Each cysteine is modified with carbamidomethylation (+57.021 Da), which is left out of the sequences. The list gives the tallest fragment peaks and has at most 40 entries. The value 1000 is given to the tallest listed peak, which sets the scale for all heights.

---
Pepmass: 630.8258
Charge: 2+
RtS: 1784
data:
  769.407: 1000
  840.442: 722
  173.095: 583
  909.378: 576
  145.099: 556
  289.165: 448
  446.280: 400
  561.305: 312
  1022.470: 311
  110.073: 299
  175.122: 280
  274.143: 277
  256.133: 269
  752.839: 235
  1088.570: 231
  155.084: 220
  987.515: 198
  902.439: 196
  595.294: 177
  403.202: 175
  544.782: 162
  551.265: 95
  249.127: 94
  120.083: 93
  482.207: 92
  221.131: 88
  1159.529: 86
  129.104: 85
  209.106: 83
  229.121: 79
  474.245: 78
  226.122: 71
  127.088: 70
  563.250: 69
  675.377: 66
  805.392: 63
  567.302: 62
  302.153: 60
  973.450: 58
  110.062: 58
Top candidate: TATFAHADSALR 0.99
Error: +8.9 ppm; Protein's organism: Homo sapiens; Measured neutral mass: 1259.637 Da; Residues the ladder does not order: T1-A2, H6-A7, S9-A10
Fragment annotation: 110.073 -> immonium H, 120.083 -> immonium F, 145.099 -> a2, 155.084 -> b2-H2O, 173.095 -> b2, 175.122 -> y1, 209.106 -> int(AH), 221.131 -> int(TF-CO), 249.127 -> int(TF), 256.133 -> b3-H2O, 274.143 -> b3, 403.202 -> b4-H2O, 446.280 -> y4, 474.245 -> b5-H2O, 544.782 -> y10(2+), 561.305 -> y5, 769.407 -> y7, 840.442 -> y8, 973.450 -> b10, 987.515 -> y9, 1088.570 -> y10

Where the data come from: Sample: Homo sapiens. Which fragmentation method? HCD.